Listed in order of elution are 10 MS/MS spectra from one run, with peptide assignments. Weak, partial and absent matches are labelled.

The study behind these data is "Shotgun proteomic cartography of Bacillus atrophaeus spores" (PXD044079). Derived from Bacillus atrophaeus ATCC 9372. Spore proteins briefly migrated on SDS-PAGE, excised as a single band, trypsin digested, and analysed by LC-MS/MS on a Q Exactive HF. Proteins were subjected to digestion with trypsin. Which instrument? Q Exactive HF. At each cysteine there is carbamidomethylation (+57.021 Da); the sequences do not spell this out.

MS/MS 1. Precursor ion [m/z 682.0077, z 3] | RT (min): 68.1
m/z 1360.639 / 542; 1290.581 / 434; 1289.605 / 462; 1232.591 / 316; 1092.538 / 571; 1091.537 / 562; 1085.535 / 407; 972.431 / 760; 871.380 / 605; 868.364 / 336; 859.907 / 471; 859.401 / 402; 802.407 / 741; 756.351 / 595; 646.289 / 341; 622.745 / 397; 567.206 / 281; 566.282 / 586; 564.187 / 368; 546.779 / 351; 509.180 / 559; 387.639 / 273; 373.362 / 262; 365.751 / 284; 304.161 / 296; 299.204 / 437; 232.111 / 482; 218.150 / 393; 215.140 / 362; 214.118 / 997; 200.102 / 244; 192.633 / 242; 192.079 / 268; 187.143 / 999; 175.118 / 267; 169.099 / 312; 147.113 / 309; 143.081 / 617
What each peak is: 214.118 b3, 972.431 y9, 143.081 b2, 871.380 y8, 756.351 y7, 1360.639 y13, 859.907 y17^2+i, 1289.605 y12, 1085.535 y10, 859.401 y17^2, 218.150 y2, 1232.591 y11, 147.113 y1
Proposed sequence: AAALTGAQAGFLTN(+0.98)GQHTDAK (near certain)
Formula: C87H138N26O31
Calculated mass: 2043.0021 Da
Precursor error: -0.4 ppm
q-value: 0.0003
Protein match: Aspartokinase (BATR1942_06185, A0ABN3Z9D3)
Location: 97-117

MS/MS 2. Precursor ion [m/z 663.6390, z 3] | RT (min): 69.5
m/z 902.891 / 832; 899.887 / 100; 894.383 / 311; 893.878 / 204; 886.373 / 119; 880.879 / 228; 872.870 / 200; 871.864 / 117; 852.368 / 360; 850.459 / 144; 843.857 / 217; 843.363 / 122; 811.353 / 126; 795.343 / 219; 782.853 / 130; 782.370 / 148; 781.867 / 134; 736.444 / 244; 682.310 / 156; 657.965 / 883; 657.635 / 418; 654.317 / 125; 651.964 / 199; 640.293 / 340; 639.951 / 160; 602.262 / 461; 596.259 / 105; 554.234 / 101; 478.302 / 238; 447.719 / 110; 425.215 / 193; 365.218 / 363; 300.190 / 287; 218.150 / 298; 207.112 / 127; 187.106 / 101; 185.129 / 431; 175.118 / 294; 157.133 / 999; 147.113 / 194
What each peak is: 157.133 a2, 657.965 prec-17^3, 902.891 y15^2, 602.262 y15^3, 185.129 b2, 657.635 prec-18^3, 852.368 y14^2, 894.383 y15-17^2, 175.118 y1, 795.343 y13^2, 843.857 y14-17^2, 893.878 y15-18^2, 425.215 y3, 682.310 y5, 843.363 y14-18^2
Proposed sequence: ALTNSGINIQQEQEYSR with a calcium ion in place of two protons (+37.947 Da) (unlocalised) (toss-up)

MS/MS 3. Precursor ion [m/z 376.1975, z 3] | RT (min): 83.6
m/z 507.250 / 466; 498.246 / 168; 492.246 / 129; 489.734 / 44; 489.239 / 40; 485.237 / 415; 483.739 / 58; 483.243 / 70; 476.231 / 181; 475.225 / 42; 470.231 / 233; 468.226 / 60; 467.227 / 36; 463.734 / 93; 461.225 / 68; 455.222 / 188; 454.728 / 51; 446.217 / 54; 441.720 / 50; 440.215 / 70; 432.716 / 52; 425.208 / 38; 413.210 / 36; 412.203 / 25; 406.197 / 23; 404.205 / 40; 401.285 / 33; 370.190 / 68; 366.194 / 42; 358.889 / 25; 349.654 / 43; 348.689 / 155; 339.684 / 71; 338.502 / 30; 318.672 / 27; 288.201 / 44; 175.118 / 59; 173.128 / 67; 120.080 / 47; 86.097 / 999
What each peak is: 86.097 immonium L/I, 507.250 y9^2, 455.222 y8-17^2, 498.246 y9-18^2, 463.734 y8^2, 370.190 prec-18^3, 173.128 a2, 175.118 y1, 454.728 y8-18^2, 288.201 y2, 404.205 y7-18^2, 413.210 y7^2, 401.285 y3, 338.502 y9^3
Proposed sequence: LSTEVASILR with a calcium ion in place of two protons (+37.947 Da) (unlocalised) (very likely)
Protein match: Large ribosomal subunit protein uL13 (rplM, A0ABM5M3W6)
Location: 29-38

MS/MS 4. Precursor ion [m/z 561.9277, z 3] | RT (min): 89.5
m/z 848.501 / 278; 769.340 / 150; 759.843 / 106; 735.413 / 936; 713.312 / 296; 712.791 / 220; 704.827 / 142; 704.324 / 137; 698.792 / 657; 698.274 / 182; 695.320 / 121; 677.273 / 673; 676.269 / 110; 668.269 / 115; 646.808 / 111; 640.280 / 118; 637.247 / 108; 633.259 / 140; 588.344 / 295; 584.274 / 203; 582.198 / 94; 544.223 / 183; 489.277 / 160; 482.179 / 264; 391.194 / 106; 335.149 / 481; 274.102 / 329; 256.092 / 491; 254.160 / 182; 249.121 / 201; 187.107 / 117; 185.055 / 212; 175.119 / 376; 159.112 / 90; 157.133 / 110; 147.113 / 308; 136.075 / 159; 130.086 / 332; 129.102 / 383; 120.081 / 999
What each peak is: 120.081 immonium F, 677.273 b11^2, 129.102 y1-18, 130.086 y1-17, 147.113 y1, 482.179 b8^2, 712.791 b12^2, 249.121 a2, 136.075 immonium Y, 769.340 b13^2, 704.827 y12^2+i, 704.324 y12^2, 695.320 y12-18^2, 668.269 b11-18^2, 391.194 internal-IYN, 759.843 y13-18^2
Proposed sequence: FEDGHLPEIYNAIK with a calcium ion in place of two protons (+37.947 Da) (unlocalised) (toss-up)

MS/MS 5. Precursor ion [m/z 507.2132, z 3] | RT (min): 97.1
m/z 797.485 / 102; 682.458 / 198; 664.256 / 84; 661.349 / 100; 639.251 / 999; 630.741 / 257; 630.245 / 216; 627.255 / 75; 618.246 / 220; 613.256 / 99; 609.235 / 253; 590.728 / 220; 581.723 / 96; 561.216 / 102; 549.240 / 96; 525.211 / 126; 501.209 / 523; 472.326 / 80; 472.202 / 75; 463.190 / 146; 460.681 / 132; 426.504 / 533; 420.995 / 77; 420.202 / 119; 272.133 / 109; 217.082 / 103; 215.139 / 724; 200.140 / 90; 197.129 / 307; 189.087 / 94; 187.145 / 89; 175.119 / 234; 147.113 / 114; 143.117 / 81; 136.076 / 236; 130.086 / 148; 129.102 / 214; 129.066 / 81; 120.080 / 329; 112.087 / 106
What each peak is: 639.251 y10^2, 215.139 a2, 426.504 y10^3, 501.209 prec-18^3, 630.741 y10-17^2, 136.076 immonium Y, 175.119 y1, 590.728 y9^2, 630.245 y10-18^2, 525.211 y8^2, 420.202 y3, 272.133 y2-17, 112.087 immonium R-17, 549.240 y4, 581.723 y9-18^2
Proposed sequence: ELPMEYAVEMNR + a calcium ion in place of two protons (+37.947 Da) (site open) (very likely)
Protein match: FeS cluster formation protein (BATR1942_14250, A0ABM5M0W1)
Location: 443-454

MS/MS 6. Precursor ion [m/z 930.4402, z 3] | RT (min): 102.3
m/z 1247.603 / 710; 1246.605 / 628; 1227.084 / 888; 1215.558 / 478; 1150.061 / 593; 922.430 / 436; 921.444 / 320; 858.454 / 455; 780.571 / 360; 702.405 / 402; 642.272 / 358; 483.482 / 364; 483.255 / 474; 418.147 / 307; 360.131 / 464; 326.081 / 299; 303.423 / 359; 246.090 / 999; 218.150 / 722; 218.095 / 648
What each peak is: 246.090 b2, 218.150 y2, 218.095 a2, 360.131 b3, 702.405 y6
Proposed sequence: NMNMEVNNHMAMIEENAIKQLDAK with an M+1 precursor (long shot); alternatively NMNMEVNN(+0.98)HMAMIEENAIKQLDAK (long shot); alternatively NMNMEVN(+0.98)NHMAMIEENAIKQLDAK (long shot); alternatively NMNMEVNNHMAMIEEN(+0.98)AIKQLDAK (long shot)

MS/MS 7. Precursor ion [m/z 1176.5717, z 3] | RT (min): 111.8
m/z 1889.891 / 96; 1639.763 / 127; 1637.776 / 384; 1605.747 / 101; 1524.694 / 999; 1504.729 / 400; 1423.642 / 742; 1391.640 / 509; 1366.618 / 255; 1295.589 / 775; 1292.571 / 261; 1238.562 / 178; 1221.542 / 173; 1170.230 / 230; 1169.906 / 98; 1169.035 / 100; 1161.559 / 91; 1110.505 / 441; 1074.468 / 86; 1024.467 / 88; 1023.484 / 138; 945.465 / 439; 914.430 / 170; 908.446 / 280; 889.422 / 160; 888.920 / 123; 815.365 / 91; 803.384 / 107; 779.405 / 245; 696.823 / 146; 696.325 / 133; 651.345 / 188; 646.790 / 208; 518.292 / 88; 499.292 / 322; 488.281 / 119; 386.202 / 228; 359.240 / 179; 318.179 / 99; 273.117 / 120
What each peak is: 1524.694 y15, 1295.589 y12, 1423.642 y14, 1391.640 b12, 1110.505 y10, 945.465 b17^2, 1504.729 b13, 1637.776 y16, 908.446 y8, 1292.571 b11, 1366.618 y13, 779.405 y7, 1170.230 prec-18^3, 386.202 internal-ITGN, 646.790 b11^2, 651.345 y5, 359.240 y3, 1238.562 y11, 1221.542 b10, 914.430 b8, 889.422 b16^2+i, 696.823 b12^2+i, 696.325 b12^2, 888.920 b16^2, 273.117 internal-TGN, 488.281 y4, 803.384 b14^2, 318.179 internal-FAV, 815.365 b7, 1074.468 b9
Proposed sequence: YGIEQSHVCFAVITGNLITGAGQSDEGAYEAIR with an M+1 precursor (near certain)
Formula: C153H236N42O52S
Calculated mass: 3525.6834 Da
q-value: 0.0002
Protein match: Uncharacterized protein (BATR1942_03655, A0ABM5LV06)
Location: 535-567

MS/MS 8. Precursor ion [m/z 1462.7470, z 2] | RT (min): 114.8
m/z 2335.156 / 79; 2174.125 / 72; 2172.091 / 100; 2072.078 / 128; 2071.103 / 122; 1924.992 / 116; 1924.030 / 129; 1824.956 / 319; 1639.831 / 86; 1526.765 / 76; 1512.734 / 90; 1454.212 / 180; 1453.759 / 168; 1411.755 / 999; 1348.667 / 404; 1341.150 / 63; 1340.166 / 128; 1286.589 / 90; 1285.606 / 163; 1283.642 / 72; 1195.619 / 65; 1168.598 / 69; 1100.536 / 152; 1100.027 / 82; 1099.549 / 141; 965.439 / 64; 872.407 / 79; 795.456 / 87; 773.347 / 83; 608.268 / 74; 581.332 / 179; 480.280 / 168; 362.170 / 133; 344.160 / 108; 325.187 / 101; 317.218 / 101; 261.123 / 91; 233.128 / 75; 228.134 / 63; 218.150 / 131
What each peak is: 1411.755 y12, 1348.667 y23^2, 1824.956 y16, 581.332 y5, 480.280 y4, 1453.759 prec-17^2, 1099.549 b9, 362.170 internal-PYT, 218.150 y2, 1924.030 y17, 1340.166 y23-17^2, 2071.103 y18, 344.160 internal-PYT-18, 325.187 b3, 317.218 y3, 2172.091 y19, 261.123 internal-PY, 1512.734 b13, 795.456 y7, 773.347 internal-PYTYTF, 2335.156 y20, 1526.765 y13, 233.128 internal-PY-28, 228.134 b2
Proposed sequence: NLPYTYTFVGQLDPFRSETLTYVAK with an M+1 precursor (near certain)
Formula: C137H203N31O40
Calculated mass: 2922.4804 Da
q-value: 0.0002
Protein match: Carboxylesterase (BATR1942_06670, A0ABN3ZDQ0)
Location: 241-265

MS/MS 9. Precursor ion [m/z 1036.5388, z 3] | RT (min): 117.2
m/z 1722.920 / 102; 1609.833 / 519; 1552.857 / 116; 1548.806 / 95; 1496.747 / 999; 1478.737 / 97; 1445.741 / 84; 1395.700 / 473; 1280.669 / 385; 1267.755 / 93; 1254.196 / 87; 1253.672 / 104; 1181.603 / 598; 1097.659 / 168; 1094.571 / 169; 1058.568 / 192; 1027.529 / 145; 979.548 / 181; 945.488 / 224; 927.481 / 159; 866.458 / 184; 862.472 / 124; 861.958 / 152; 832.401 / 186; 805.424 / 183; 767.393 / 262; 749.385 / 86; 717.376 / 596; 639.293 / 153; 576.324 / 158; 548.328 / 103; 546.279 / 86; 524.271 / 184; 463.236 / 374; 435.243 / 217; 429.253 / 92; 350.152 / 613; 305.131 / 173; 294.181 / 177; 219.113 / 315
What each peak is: nothing assigned
Proposed sequence: unidentified

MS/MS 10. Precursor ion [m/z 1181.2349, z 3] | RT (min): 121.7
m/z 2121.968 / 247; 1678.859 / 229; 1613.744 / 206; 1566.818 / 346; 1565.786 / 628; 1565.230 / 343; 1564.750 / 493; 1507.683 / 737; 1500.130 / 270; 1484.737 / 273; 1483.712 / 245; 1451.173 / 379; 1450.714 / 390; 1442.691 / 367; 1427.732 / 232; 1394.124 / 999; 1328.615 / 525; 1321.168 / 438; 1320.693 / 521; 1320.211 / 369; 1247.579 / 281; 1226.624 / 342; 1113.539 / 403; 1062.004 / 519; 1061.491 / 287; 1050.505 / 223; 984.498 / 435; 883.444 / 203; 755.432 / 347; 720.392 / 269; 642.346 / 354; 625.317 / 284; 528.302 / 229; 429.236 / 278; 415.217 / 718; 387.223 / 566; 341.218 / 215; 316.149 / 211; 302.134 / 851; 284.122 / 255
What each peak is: 1394.124 y22^2, 302.134 b3, 1507.683 y24^2, 415.217 b4, 387.223 a4, 1328.615 y21^2, 984.498 y8, 1113.539 y9, 1442.691 b12, 642.346 b6, 755.432 b7, 1226.624 y10, 625.317 b6-17, 429.236 internal-SDLI, 720.392 y6, 284.122 b3-18, 1483.712 y12, 528.302 b5, 1050.505 y17^2, 341.218 internal-LIN, 316.149 internal-SDL, 883.444 y7
Proposed sequence: VSDLINIMYEELPYNLEEQLETYTQKESK, carrying a sodium ion in place of a proton (+21.982 Da) at an undetermined site (toss-up)